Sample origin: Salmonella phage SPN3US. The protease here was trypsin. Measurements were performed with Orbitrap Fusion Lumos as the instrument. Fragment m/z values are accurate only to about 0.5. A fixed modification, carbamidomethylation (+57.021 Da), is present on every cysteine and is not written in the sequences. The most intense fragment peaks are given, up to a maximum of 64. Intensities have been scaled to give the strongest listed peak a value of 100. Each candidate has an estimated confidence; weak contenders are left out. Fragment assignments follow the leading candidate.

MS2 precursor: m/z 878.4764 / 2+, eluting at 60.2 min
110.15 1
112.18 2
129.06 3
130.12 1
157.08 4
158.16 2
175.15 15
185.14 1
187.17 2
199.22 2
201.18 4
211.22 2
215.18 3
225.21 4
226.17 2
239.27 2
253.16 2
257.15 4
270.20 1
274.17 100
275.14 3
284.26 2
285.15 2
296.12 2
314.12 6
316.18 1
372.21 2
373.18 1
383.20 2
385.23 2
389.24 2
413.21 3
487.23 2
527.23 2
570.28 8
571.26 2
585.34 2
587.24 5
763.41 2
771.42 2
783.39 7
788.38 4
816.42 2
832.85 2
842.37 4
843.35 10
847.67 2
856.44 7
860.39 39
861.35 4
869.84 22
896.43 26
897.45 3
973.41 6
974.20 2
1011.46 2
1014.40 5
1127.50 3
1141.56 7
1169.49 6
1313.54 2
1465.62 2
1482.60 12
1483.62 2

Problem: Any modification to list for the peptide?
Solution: No, none to report.

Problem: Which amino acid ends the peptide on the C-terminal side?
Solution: R (arginine).

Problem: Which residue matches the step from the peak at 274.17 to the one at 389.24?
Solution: The interval measures 115.07 and matches aspartate (D), residue mass 115.03.

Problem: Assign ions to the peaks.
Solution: y_1 +R 175.15, y_2 +V 274.17, y_3 +D 389.24, y_5 +PT 587.24, y_7 +PV 783.39, y_8 +I 896.43, b_3 +RLL 383.20, b_5 +TT 585.34, b_7 +CD 860.39, b_8 +I 973.41, b_10 +PV 1169.49, b_13 +PTD 1482.60, y_1-H2O 157.08, y_2-NH3 257.15, y_3-NH3 372.21, y_5-NH3 570.28, b_2-NH3 253.16, b_7-H2O 842.37, b_7-NH3 843.35, a_1 129.06, a_10 1141.56, y_5-NH3 iso1 571.26, b_7 iso1 861.35, y_8 iso1 897.45, b_13 iso1 1483.62

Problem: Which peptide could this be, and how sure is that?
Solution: RLLTTCDIPVPTDVR [99%]

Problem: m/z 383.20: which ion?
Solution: m/z 383.20 is due to b_3, that is, the first 3 residues (RLL), charge 1+.

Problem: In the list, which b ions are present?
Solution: b3, b5, b7, b8, b10 and b13.